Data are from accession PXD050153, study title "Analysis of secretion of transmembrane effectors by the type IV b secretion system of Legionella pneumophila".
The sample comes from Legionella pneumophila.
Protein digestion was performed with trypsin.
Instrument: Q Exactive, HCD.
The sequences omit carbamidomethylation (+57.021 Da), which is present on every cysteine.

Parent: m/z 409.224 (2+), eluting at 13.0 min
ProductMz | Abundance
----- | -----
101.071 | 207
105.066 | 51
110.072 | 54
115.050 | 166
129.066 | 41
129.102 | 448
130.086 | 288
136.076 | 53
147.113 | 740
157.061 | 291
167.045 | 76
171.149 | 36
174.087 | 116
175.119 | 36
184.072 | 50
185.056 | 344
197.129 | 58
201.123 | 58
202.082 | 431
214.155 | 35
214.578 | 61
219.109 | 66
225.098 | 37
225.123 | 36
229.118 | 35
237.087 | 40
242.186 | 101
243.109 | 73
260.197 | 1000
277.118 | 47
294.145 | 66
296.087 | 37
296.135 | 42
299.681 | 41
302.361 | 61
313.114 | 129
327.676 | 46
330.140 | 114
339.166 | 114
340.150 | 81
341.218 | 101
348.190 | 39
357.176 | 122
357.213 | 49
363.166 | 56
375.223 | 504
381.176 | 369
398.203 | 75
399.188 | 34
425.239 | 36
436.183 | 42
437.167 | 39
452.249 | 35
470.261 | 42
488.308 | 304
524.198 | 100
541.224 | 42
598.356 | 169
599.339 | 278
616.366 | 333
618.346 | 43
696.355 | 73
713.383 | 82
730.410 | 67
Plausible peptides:
  SNQIDIK, 99%
Calculated monoisotopic mass: 816.4341 Da | Cleavages seen: 6 of 6 | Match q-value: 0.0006 | Precursor neutral mass: 816.433 Da
Interpreted peaks:
147.11 y_1+
260.20 y_2+
375.22 y_3+
488.31 y_4+
616.37 y_5+
730.41 y_6+
202.08 b_2+
330.14 b_3+
129.10 y_1-H2O+
130.09 y_1-NH3+
242.19 y_2-H2O+
357.21 y_3-H2O+
598.36 y_5-H2O+
599.34 y_5-NH3+
299.68 y_5-H2O++
713.38 y_6-NH3+
184.07 b_2-H2O+
185.06 b_2-NH3+
313.11 b_3-NH3+
541.22 b_5-NH3+
174.09 a_2+
201.12 int. ID-CO
229.12 int. ID
243.11 int. NQ
357.18 int. QID
470.26 int. QIDI
101.07 imm. Q